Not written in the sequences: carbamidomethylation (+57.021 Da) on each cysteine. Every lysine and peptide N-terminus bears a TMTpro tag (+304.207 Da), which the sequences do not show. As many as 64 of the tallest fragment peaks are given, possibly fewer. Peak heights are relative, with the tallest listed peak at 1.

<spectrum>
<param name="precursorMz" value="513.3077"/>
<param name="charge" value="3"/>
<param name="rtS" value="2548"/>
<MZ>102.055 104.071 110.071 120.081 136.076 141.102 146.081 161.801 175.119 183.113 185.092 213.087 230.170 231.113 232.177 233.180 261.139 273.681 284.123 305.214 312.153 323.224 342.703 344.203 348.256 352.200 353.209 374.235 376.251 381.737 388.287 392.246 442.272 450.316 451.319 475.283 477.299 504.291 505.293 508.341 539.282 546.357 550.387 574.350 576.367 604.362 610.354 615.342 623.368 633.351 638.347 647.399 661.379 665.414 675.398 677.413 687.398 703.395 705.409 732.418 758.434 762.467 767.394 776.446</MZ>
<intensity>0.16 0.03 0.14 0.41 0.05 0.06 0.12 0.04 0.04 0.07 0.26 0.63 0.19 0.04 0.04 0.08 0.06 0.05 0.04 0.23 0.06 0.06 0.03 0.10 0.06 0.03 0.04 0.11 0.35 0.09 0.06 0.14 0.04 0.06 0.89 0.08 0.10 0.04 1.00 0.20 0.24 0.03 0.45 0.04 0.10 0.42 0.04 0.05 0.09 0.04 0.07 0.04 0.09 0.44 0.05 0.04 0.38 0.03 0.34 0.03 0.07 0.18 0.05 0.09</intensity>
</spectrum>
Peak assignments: 451.32 y1 | 550.39 y2 | 665.41 y3 | 762.47 y4 | 381.74 y4++ | 376.25 b1 | 505.29 b2 | 604.36 b3 | 705.41 b4 | 776.45 b5 | 647.40 y3-H2O | 687.40 b4-H2O | 758.43 b5-H2O | 348.26 a1 | 477.30 a2 | 576.37 a3 | 677.41 a4 | 185.09 int(PD-CO) | 213.09 int(PD) | 284.12 int(APD) | 312.15 int(PDV) | 102.06 Imm-E | 305.21 cleaved tag
Leading candidate: AEVTAPDVK
Match confidence: 99%
Other candidates: n/a
Share of listed intensity explained: 66% | Bond coverage: 8 of 8 | Source protein: Protein AHNAK2 (AHNAK2, Q8IVF2) | Precursor neutral mass: 1536.901 Da | Stretches of unproven order: none

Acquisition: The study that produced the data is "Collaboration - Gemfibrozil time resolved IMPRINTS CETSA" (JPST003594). Sample organism: Homo sapiens. The sample: strain: PC3; fraction: 7. Peptides were produced with trypsin as the protease. Which instrument and fragmentation? Q Exactive and HCD.